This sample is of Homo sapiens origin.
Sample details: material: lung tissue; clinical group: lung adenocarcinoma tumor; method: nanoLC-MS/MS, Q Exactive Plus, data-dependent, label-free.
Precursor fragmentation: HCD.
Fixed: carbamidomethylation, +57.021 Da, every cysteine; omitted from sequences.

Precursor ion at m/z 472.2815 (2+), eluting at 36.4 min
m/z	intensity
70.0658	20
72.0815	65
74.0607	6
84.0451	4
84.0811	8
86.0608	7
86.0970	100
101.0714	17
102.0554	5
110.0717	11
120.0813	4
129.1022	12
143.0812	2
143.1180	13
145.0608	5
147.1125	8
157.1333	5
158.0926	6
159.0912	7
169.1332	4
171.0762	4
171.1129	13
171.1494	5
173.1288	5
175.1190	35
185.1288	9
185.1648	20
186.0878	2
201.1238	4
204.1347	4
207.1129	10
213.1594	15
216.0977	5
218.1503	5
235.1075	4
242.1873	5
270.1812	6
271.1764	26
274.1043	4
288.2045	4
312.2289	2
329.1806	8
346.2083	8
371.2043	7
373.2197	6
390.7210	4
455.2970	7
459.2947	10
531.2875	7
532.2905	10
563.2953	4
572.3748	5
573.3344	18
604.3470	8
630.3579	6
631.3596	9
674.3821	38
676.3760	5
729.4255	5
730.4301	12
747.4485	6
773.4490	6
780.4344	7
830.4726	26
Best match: LGVTNLQAK (confidence 99%)
PTMs: none
Molecular formula: C41H74N12O13
Mass error: -1.5 ppm
Matched intensity: 54%
Taxon: Homo sapiens
Measured neutral mass: 942.548 Da
Stretches of unproven order: none
Fragment annotation:
70.0658	20	?
72.0815	65	immonium V
74.0607	6	immonium T
84.0451	4	immonium Q-NH3
84.0811	8	immonium K-NH3
86.0608	7	?
86.0970	100	immonium L/I
101.0714	17	immonium Q
102.0554	5	?
110.0717	11	?
120.0813	4	?
129.1022	12	y1-H2O
143.0812	2	?
143.1180	13	a2
145.0608	5	?
147.1125	8	y1
157.1333	5	?
158.0926	6	?
159.0912	7	?
169.1332	4	?
171.0762	4	?
171.1129	13	b2
171.1494	5	?
173.1288	5	?
175.1190	35	?
185.1288	9	?
185.1648	20	?
186.0878	2	?
201.1238	4	y2-NH3
204.1347	4	?
207.1129	10	?
213.1594	15	?
216.0977	5	internal-TN
218.1503	5	y2
235.1075	4	?
242.1873	5	a3
270.1812	6	b3
271.1764	26	?
274.1043	4	?
288.2045	4	?
312.2289	2	?
329.1806	8	y3-NH3
346.2083	8	y3
371.2043	7	?
373.2197	6	?
390.7210	4	?
455.2970	7	?
459.2947	10	y4
531.2875	7	?
532.2905	10	?
563.2953	4	?
572.3748	5	?
573.3344	18	y5
604.3470	8	?
630.3579	6	?
631.3596	9	?
674.3821	38	y6
676.3760	5	?
729.4255	5	?
730.4301	12	?
747.4485	6	?
773.4490	6	y7
780.4344	7	?
830.4726	26	y8